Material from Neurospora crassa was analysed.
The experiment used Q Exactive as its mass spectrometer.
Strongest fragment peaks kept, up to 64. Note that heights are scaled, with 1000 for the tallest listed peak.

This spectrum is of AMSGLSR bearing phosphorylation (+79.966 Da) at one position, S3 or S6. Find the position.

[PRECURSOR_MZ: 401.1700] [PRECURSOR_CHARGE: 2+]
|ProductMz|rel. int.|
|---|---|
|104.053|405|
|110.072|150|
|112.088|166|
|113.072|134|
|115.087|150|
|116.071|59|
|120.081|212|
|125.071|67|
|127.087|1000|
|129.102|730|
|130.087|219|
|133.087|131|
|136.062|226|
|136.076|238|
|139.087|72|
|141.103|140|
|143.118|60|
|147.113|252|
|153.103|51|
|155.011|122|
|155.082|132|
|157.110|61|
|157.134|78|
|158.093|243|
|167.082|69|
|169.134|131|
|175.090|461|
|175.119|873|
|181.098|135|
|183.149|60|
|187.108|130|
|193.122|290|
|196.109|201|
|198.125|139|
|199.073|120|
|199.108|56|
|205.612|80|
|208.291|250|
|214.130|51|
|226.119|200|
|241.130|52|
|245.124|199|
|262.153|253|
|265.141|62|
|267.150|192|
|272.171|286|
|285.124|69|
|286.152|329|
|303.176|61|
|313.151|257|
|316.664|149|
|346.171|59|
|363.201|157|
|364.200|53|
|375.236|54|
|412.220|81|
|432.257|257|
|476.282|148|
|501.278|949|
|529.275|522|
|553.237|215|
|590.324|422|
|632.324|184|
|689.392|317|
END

y2 at 262.153, y3 at 375.236 and y4 at 432.257: consistent with S3, not with S6. The modification is located at S3, i.e. AMS[Phospho]GLSR.

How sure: almost certain
Fragment ions: y5-98 at 501.278 | y1 at 175.119 | a2 at 175.090 | immonium M at 104.053 | y4 at 432.257 | y2 at 262.153 | y1-17 at 158.093 | y2-17 at 245.124 | y6-98 at 632.324 | immonium R-17 at 112.088 | y6-98^2 at 316.664 | y1-18 at 157.110 | y3 at 375.236